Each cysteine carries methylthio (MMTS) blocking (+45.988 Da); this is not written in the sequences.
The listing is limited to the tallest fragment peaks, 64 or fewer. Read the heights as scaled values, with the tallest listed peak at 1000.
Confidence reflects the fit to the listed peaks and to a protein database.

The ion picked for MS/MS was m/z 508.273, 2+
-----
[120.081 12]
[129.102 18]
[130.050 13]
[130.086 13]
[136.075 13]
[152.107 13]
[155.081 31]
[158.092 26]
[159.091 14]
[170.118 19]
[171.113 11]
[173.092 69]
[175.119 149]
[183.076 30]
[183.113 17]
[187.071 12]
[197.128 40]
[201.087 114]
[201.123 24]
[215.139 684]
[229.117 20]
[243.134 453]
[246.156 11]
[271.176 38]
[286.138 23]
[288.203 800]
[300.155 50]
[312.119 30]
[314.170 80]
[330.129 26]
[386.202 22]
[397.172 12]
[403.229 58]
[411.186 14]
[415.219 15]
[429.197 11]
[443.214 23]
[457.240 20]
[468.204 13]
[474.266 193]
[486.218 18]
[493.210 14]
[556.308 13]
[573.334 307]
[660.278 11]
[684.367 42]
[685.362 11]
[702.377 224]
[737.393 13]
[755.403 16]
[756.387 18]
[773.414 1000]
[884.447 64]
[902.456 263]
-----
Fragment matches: {"y1 +R": 175.119, "y2 +L": 288.203, "y3 +D": 403.229, "y4 +A": 474.266, "y5 +V": 573.334, "y6 +E": 702.377, "y7 +A": 773.414, "y8 +E": 902.456, "b2 +LE": 243.134, "b3 +A": 314.170, "b4 +E": 443.214, "y1-NH3": 158.092, "y2-NH3": 271.176, "y3-NH3": 386.202, "y4-NH3": 457.240, "y5-NH3": 556.308, "y6-H2O": 684.367, "y7-H2O": 755.403, "y7-NH3": 756.387, "y8-H2O": 884.447, "a2": 215.139, "a4": 415.219, "int. VA": 171.113, "int. EA-CO": 173.092, "int. EA-H2O": 183.076, "int. AD": 187.071, "int. EA": 201.087, "int. EV-CO": 201.123, "int. EV": 229.117, "int. VAD": 286.138, "int. AEV": 300.155, "int. EAE-H2O": 312.119, "int. EAE": 330.129, "int. EAEV": 429.197}
Call: LEAEVADLR, 99%
Theoretical neutral mass: 1014.5346 Da
Matched intensity: 94%
Backbone bonds with an ion: 8 of 8
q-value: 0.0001
Measured neutral mass: 1014.531 Da
Residues the ladder does not order: none

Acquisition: Taxonomy: Marchantia polymorpha. The peptides result from digestion with trypsin. Acquired on Orbitrap Exploris 480 with HCD.